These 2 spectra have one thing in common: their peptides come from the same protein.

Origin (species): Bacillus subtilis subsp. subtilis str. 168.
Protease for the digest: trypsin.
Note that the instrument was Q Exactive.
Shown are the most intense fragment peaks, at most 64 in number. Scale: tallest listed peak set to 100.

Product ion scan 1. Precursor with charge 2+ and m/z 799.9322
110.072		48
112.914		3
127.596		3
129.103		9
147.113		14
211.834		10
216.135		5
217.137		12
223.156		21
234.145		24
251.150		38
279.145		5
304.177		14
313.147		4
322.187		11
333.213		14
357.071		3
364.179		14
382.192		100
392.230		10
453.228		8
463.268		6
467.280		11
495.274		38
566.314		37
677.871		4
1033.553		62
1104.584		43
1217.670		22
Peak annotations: H immonium = 110.07 | y1-H2O = 129.10 | y1 = 147.11 | y2-H2O = 216.14 | a2 = 217.14 | int IH-CO = 223.16 | y2 = 234.15 | int IH = 251.15 | int HLA = 322.19 | y3 = 333.21 | b3-H2O = 364.18 | b3 = 382.19 | a4 = 467.28 | b4 = 495.27 | b5 = 566.31 | y13++ = 677.87 | y10 = 1033.55 | y11 = 1104.58 | y12 = 1217.67
Rank 1: MIHLAPNTSSTIVSK - 0.99

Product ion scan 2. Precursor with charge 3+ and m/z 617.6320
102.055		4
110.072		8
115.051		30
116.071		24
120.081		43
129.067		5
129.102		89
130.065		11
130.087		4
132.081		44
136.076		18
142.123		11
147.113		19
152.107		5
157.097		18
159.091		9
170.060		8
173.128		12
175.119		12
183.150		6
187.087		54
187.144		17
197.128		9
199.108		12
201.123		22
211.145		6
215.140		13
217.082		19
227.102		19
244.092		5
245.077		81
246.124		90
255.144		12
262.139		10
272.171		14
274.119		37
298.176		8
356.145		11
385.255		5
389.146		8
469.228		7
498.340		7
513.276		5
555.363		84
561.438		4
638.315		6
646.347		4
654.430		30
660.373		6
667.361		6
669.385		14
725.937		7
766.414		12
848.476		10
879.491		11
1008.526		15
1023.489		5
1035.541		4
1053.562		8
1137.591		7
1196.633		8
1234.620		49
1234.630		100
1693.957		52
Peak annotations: E immonium = 102.06 | F immonium = 120.08 | y1-H2O = 129.10 | y1-NH3 = 130.09 | y1 = 147.11 | W immonium = 159.09 | a2 = 246.12 | y2 = 262.14 | b2 = 274.12 | int PEE = 356.15 | b3 = 389.15 | int PEEI = 469.23 | y5 = 638.32 | y11++ = 667.36 | y6 = 766.41 | y7 = 879.49 | y8 = 1008.53 | y9 = 1137.59 | y10 = 1234.63
Rank 1: SWDEVPEEIKQTFDK - 0.99

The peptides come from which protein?
Iron-sulfur cluster assembly protein SufB (sufB, O32162).

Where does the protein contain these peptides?
SWDEVPEEIKQTFDK (91-105), MIHLAPNTSSTIVSK (331-345).

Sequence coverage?
Coverage = 30/465 residues = 6%.